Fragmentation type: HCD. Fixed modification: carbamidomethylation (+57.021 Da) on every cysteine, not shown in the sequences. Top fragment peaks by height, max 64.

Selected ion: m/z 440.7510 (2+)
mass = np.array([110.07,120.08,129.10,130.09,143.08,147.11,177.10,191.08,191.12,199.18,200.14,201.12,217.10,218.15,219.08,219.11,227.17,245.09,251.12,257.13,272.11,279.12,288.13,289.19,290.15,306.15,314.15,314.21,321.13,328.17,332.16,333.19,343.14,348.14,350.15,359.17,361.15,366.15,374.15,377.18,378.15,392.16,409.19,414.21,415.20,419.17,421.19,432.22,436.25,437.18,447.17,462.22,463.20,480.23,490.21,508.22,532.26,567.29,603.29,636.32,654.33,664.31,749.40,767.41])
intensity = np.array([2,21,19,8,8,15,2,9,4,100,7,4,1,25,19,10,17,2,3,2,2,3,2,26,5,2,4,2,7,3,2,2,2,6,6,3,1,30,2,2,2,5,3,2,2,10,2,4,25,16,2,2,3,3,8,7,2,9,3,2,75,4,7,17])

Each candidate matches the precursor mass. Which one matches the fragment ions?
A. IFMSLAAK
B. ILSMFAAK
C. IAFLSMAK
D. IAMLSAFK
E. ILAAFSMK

B (ILSMFAAK).

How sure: 0.99
Annotation: 120.08 imm(F), 129.10 y1-H2O, 130.09 y1-NH3, 143.08 AA internal, 147.11 y1, 191.08 SM-CO internal, 191.12 FA-CO internal, 199.18 a2, 200.14 y2-H2O, 201.12 y2-NH3, 218.15 y2, 219.08 SM internal, 219.11 FA internal, 227.17 b2, 251.12 MF-CO internal, 279.12 MF internal, 289.19 y3, 290.15 FAA internal, 314.15 LSM-H2O internal, 314.21 b3, 332.16 LSM internal, 348.14 SMF-H2O internal, 350.15 MFA internal, 366.15 SMF internal, 421.19 MFAA internal, 436.25 y4, 437.18 SMFA internal, 567.29 y5, 636.32 y6-H2O, 654.33 y6, 749.40 y7-H2O, 767.41 y7